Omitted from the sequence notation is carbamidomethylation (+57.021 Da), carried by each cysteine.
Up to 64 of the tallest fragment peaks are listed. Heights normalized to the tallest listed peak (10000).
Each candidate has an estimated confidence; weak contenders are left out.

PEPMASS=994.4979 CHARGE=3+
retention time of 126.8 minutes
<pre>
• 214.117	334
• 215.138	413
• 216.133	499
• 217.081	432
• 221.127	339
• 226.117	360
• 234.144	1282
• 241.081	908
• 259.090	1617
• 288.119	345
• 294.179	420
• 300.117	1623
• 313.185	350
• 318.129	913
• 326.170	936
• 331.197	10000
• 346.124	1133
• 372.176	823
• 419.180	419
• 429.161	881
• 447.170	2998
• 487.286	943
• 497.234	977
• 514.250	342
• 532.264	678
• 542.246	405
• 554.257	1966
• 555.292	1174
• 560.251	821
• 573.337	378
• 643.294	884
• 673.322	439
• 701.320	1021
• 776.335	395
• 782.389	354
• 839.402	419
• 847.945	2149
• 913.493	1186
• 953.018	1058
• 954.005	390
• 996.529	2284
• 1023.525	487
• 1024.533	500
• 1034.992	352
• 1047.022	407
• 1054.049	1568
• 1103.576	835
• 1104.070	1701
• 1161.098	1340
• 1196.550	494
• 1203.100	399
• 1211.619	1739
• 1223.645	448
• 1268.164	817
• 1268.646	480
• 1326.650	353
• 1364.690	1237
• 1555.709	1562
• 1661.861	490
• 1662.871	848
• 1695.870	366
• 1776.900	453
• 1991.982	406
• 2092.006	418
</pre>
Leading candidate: TSEELTDVDSPLPHYRVEPSLEGVPSK
Confidence in the match: confident
Modifications: none | Mass error: +1.8 ppm | Share of listed intensity explained: 72% | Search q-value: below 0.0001
What each peak is:
* 215.138 = int LT
* 216.133 = y2-H2O+
* 217.081 = int SE
* 234.144 = y2+
* 241.081 = int EE-H2O
* 259.090 = int EE
* 300.117 = b3-H2O+
* 313.185 = y3-H2O+
* 318.129 = b3+
* 326.170 = int VEP
* 331.197 = y3+
* 346.124 = int SEE
* 372.176 = int EEL
* 429.161 = b4-H2O+
* 447.170 = b4+
* 487.286 = y5+
* 532.264 = a5+
* 542.246 = b5-H2O+
* 560.251 = b5+
* 643.294 = b6-H2O+
* 776.335 = b7+
* 782.389 = int PHYRVE
* 847.945 = y15++
* 913.493 = y9+
* 953.018 = y17++
* 996.529 = y18++
* 1024.533 = y10-H2O+
* 1034.992 = b18++
* 1054.049 = y19++
* 1103.576 = y20++
* 1104.070 = y20++ iso1
* 1161.098 = y21++
* 1203.100 = y22-NH3++
* 1211.619 = y22++
* 1268.164 = y23++

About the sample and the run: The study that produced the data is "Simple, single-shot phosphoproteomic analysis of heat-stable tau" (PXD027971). The study covers Macaca mulatta and Rattus norvegicus. Sample details: material: dorsolateral prefrontal cortex; time: 28.6 years of age; age group: aged; extract: heat-stable fraction, total lysate (unenriched). Proteins were cut into peptides with trypsin. Measured on Q Exactive.